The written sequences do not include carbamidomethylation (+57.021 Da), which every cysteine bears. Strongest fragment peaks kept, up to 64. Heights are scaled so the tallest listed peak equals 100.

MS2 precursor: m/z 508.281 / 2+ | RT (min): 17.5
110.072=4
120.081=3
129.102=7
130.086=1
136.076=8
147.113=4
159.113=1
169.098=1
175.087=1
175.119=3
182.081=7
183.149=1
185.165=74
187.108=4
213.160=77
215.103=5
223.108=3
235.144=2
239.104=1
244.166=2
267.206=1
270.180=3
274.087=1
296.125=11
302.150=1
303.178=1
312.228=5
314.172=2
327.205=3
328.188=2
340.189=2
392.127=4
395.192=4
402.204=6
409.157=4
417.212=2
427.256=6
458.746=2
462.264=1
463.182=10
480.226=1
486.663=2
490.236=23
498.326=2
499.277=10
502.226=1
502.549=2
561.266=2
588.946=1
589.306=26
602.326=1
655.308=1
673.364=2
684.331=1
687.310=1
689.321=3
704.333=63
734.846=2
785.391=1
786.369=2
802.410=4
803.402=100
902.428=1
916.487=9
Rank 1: VLVDVSNNR [99%]
PTMs: none | Monoisotopic mass: 1014.5458 Da | Backbone bonds with an ion: 6 of 8 | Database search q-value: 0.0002 | From protein: Metalloreductase STEAP4 (Steap4, Q923B6) | Position in protein: 100-108 | Organism: Mus musculus | Order not fixed by the main ion series: S6-N8
Peak assignments: {"159.113": "int. VS-CO", "169.098": "int. VS-H2O", "175.119": "y_1", "185.165": "a_2", "187.108": "int. VS", "213.160": "b_2", "215.103": "int. VD", "312.228": "b_3", "314.172": "int. VDV", "328.188": "int. LVD", "402.204": "y_7(2+)", "427.256": "b_4", "458.746": "y_8(2+)", "490.236": "y_4", "499.277": "prec-H2O(2+)", "589.306": "y_5", "687.310": "y_6-NH3", "704.333": "y_6", "785.391": "y_7-H2O", "786.369": "y_7-NH3", "803.402": "y_7", "916.487": "y_8"}

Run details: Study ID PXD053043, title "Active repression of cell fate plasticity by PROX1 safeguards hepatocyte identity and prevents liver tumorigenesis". This one is from Mus musculus. Sample details: strain: C57BL/6N; extract: nuclear lysate immunoprecipitation. Protease used: trypsin. Fragmentation by HCD; spectra measured on Orbitrap Exploris 480.